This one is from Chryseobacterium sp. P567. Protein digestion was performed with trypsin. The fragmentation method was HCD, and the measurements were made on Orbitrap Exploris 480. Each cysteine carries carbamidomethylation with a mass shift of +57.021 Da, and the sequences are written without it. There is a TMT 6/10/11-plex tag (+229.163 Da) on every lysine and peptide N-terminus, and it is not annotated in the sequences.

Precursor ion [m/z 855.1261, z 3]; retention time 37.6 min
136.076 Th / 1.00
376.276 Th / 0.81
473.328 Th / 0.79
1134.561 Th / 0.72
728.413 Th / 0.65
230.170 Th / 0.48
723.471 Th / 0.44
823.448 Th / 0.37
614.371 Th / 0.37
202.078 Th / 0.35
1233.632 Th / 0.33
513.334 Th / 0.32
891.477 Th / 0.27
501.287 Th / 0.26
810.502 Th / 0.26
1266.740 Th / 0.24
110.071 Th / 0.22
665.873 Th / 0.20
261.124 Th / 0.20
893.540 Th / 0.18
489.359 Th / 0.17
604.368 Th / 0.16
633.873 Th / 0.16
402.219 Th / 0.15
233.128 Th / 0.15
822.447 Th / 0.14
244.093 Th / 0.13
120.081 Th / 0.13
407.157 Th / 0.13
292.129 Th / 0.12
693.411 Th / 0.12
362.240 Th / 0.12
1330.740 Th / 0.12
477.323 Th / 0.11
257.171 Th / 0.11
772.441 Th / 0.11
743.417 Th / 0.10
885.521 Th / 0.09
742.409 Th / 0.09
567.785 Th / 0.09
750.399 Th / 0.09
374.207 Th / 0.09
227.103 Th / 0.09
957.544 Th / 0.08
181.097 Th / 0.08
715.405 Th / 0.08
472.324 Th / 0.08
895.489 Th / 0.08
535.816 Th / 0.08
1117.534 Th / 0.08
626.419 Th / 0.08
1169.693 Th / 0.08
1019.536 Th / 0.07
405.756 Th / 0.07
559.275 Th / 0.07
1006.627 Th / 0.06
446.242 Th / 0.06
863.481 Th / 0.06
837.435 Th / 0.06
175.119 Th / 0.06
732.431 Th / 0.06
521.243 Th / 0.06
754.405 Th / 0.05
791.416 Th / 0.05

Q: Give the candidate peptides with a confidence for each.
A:
* GDVLNYQDVPYLM(ox)SPLHK, probability 0.99

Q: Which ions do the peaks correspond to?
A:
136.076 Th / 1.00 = imm Y
376.276 Th / 0.81 = y1
473.328 Th / 0.79 = unassigned
1134.561 Th / 0.72 = b8
728.413 Th / 0.65 = b5
230.170 Th / 0.48 = whole tag
723.471 Th / 0.44 = y4
823.448 Th / 0.37 = unassigned
614.371 Th / 0.37 = b4
202.078 Th / 0.35 = unassigned
1233.632 Th / 0.33 = b9
513.334 Th / 0.32 = y2
891.477 Th / 0.27 = b6
501.287 Th / 0.26 = b3
810.502 Th / 0.26 = y5
1266.740 Th / 0.24 = y9-CH4SO
110.071 Th / 0.22 = imm H
665.873 Th / 0.20 = y9++
261.124 Th / 0.20 = int. PY
893.540 Th / 0.18 = y6-CH4SO
489.359 Th / 0.17 = unassigned
604.368 Th / 0.16 = unassigned
633.873 Th / 0.16 = y9-CH4SO++
402.219 Th / 0.15 = b2
233.128 Th / 0.15 = int. PY-CO
822.447 Th / 0.14 = unassigned
244.093 Th / 0.13 = int. QD
120.081 Th / 0.13 = unassigned
407.157 Th / 0.13 = int. YQD
292.129 Th / 0.12 = int. YQ
693.411 Th / 0.12 = unassigned
362.240 Th / 0.12 = y4++
1330.740 Th / 0.12 = y9
477.323 Th / 0.11 = unassigned
257.171 Th / 0.11 = y2++
772.441 Th / 0.11 = unassigned
743.417 Th / 0.10 = unassigned
885.521 Th / 0.09 = unassigned
742.409 Th / 0.09 = unassigned
567.785 Th / 0.09 = unassigned
750.399 Th / 0.09 = unassigned
374.207 Th / 0.09 = int. PYL
227.103 Th / 0.09 = unassigned
957.544 Th / 0.08 = y6
181.097 Th / 0.08 = unassigned
715.405 Th / 0.08 = y10++
472.324 Th / 0.08 = unassigned
895.489 Th / 0.08 = unassigned
535.816 Th / 0.08 = y7++
1117.534 Th / 0.08 = b8-NH3
626.419 Th / 0.08 = y3
1169.693 Th / 0.08 = y8-CH4SO
1019.536 Th / 0.07 = b7
405.756 Th / 0.07 = y5++
559.275 Th / 0.07 = unassigned
1006.627 Th / 0.06 = y7-CH4SO
446.242 Th / 0.06 = unassigned
863.481 Th / 0.06 = a6
837.435 Th / 0.06 = unassigned
175.119 Th / 0.06 = unassigned
732.431 Th / 0.06 = unassigned
521.243 Th / 0.06 = int. PYLM(ox)
754.405 Th / 0.05 = unassigned
791.416 Th / 0.05 = unassigned

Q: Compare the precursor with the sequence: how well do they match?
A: +0.3 ppm, based on a calculated m/z of 855.1259.